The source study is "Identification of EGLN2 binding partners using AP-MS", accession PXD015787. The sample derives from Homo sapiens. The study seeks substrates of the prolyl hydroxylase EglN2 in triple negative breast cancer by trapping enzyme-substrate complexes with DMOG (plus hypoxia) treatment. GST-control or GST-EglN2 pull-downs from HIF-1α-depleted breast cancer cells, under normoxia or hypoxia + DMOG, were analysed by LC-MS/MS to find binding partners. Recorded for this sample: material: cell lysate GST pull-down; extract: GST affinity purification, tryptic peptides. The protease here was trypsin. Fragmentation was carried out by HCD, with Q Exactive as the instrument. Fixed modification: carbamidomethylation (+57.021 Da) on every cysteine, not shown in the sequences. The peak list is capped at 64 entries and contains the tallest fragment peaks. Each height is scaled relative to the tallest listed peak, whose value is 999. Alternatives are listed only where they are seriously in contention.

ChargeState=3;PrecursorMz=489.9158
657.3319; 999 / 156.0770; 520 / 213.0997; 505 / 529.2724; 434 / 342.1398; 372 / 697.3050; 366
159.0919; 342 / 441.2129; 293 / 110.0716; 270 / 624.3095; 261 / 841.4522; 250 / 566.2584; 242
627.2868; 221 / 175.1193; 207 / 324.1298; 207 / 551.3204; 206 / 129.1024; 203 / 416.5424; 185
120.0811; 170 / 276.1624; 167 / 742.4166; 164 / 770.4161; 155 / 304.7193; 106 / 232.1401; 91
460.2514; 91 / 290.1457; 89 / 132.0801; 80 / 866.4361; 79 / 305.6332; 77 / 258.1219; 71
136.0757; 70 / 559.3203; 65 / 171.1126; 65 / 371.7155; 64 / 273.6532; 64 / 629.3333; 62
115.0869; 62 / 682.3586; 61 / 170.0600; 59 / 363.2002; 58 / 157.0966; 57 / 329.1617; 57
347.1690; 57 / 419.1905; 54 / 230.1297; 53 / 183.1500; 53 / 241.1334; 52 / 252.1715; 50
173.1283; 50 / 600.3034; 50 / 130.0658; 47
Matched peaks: y1 (156.08), y2 (213.10), y3 (342.14), y4 (441.21), y5 (627.29), b5 (529.27), b6 (657.33), b7 (770.42), b8 (841.45), y3-H2O (324.13), a2 (173.13), a6 (629.33), a7 (742.42), internal-AW-CO (230.13), internal-AW (258.12), H immonium (110.07), W immonium (159.09)
Match: SIRGDQIAWVEGH [0.99]
Molecular formula: C64H98N20O20 | Monoisotopic mass: 1466.7266 Da | Precursor error: -0.7 ppm | Matched intensity: 58% | From protein: Prolyl hydroxylase EGLN2 (EGLN2, Q96KS0) | Organism: Homo sapiens | Cleavage: one end was not made by the enzyme | Stretches of unproven order: S1-D5